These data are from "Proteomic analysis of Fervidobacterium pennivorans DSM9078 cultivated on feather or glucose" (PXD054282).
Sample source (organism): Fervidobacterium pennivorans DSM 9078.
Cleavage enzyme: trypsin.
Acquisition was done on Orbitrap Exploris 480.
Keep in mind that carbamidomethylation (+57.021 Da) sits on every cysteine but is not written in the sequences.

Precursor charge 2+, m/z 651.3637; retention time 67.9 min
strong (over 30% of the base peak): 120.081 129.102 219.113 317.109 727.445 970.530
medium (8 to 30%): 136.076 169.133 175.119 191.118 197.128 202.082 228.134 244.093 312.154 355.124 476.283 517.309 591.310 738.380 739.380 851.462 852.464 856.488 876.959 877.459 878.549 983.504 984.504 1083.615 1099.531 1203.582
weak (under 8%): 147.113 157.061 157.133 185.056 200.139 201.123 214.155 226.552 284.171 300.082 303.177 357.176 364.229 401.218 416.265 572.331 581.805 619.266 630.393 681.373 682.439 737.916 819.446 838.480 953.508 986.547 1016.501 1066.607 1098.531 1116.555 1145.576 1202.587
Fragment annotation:
175.119  y1
303.177  y2
416.265  y3
517.309  y4
630.393  y5
727.445  y6
364.229  y6^2
856.488  y7
970.530  y8
1083.615  y9
219.113  b2
838.480  y7-H2O
953.508  y8-NH3
191.118  a2
200.139  LN-CO internal
228.134  LN internal
244.093  NE internal
357.176  LNE internal
120.081  imm(F)
Suggested sequence: FALNEPITIQR
Confidence: 0.99
Mods: none | Elemental formula: C59H96N16O17 | Matched intensity: 46% | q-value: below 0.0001 | Observed mass: 1300.713 Da | Cleavage: one end was not made by the enzyme